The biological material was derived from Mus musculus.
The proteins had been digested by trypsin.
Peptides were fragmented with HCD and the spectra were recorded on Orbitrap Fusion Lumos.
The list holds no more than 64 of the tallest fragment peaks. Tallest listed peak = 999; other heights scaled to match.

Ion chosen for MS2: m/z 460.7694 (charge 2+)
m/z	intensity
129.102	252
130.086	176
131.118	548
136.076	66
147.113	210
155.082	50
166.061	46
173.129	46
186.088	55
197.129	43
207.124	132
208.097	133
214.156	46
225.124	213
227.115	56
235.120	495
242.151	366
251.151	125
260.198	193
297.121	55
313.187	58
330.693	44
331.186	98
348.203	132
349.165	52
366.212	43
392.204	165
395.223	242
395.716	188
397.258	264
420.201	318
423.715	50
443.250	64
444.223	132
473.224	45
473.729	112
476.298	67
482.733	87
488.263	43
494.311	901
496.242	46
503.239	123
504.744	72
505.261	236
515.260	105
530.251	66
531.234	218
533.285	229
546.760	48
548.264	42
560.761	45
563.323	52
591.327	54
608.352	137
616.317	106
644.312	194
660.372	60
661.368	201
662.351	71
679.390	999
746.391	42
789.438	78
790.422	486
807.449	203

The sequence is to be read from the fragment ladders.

The uncharged mass of the precursor at m/z 460.7694 (2+) is 919.524 Da.

y ladder, read from the C-terminal end, beginning with water plus a proton (19.018):
y1 147.113: +128.095 = K
y2 260.198: +113.085 = L/I
y3 397.258: +137.060 = H
y4 494.311: +97.053 = P
y5 608.352: +114.041 = N
y6 679.390: +71.038 = A
y7 807.449: +128.059 = Q
Spacing between the final y ion and MH+: 113.08 = L/I

Stepping through the b ions from the N-terminus, beginning from a proton (1.007):
b2 242.151: +241.144 = a gap that could be L/I + Q
b3 313.187: +71.036 = A

The match is the peptide LQANPHLK. Its calculated mass is 919.524 Da. The ladders do not distinguish L from I.

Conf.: secure
Fragment matches: 147.113 y1+, 260.198 y2+, 397.258 y3+, 494.311 y4+, 608.352 y5+, 679.390 y6+, 807.449 y7+, 242.151 b2+, 313.187 b3+, 129.102 y1-H2O+, 130.086 y1-NH3+, 476.298 y4-H2O+, 591.327 y5-NH3+, 790.422 y7-NH3+, 395.716 y7-NH3++, 225.124 b2-NH3+, 644.312 b6-NH3+, 214.156 a2+, 186.088 int. AN, 207.124 int. PH-CO, 235.120 int. PH, 251.151 int. HL, 348.203 int. PHL, 349.165 int. NPH, 420.201 int. ANPH